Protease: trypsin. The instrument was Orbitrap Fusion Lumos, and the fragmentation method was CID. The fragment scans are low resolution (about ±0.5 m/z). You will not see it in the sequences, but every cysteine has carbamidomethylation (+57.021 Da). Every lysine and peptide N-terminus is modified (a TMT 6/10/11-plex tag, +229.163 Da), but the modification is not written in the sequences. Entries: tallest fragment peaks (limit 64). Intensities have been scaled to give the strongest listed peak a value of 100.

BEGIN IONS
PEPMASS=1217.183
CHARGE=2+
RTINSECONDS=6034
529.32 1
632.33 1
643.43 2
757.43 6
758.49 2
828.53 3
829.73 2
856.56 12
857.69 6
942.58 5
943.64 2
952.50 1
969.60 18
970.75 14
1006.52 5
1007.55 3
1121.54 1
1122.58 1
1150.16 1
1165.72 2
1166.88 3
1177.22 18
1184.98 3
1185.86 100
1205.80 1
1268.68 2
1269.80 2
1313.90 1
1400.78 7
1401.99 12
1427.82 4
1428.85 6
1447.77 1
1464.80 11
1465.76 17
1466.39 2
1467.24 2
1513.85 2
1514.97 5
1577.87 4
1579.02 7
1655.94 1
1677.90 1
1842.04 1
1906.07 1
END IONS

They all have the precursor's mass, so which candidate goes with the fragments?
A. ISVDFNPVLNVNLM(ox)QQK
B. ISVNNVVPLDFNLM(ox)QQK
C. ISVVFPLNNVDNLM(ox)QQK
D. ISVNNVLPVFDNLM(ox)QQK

Answer: D
Matching b and y ions: 4 for A, 10 for B, 6 for C and 13 for D.

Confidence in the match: very high
Annotation:
969.60	b(7)
970.75	b(7) isotope
856.56	b(6)
1464.80	y(10)
757.43	b(5)
857.69	b(6) isotope
1006.52	y(6)
1427.82	b(11)
1577.87	y(11)
1007.55	y(6) isotope
828.53	a(6)
758.49	b(5) isotope
1513.85	a(12)
1165.72	b(9)
643.43	b(4)
529.32	b(3)
1121.54	y(7)
1447.77	y(10)-NH3
632.33	y(3)